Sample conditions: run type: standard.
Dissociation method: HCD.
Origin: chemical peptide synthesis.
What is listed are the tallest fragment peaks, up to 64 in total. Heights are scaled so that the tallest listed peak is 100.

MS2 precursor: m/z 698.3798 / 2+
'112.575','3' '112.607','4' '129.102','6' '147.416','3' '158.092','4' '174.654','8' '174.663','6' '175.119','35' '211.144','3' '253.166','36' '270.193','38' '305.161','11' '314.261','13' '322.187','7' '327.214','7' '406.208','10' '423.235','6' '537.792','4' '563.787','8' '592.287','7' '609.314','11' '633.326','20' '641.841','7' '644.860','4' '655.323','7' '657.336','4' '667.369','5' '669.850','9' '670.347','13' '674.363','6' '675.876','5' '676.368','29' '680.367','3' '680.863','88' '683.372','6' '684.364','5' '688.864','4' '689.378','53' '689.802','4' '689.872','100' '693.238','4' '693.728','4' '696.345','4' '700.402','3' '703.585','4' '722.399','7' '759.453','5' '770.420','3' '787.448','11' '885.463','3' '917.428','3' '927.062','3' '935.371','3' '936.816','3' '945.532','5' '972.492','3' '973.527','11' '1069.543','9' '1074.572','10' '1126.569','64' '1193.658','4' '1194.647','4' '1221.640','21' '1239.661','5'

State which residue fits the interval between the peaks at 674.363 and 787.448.
The step is 113.085; leucine or isoleucine (L/I) has residue mass 113.084 and matches it.

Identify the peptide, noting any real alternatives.
LRGPSYIWTFR [99%]

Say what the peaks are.
* 158.092 = y_1-NH3+
* 175.119 = y_1+
* 253.166 = b_2-NH3+
* 270.193 = b_2+
* 305.161 = y_2-NH3+
* 322.187 = y_2+
* 327.214 = b_3+
* 406.208 = y_3-NH3+
* 423.235 = y_3+
* 537.792 = b_9++
* 563.787 = y_9++
* 592.287 = y_4-NH3+
* 609.314 = y_4+
* 633.326 = y_10-NH3++
* 641.841 = y_10++
* 657.336 = b_6-NH3+
* 674.363 = b_6+
* 689.378 = precursor-H2O++
* 689.872 = precursor-NH3++
* 722.399 = y_5+
* 759.453 = a_7+
* 770.420 = b_7-NH3+
* 787.448 = b_7+
* 885.463 = y_6+
* 945.532 = a_8+
* 972.492 = y_7+
* 973.527 = b_8+
* 1069.543 = y_8+
* 1074.572 = b_9+
* 1126.569 = y_9+
* 1221.640 = b_10+

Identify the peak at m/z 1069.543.
Peak m/z 1069.543 -> y_8+: the last 8 residues (PSYIWTFR), charge 1+.

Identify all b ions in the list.
b2, b3, b6, b7, b8, b9 and b10.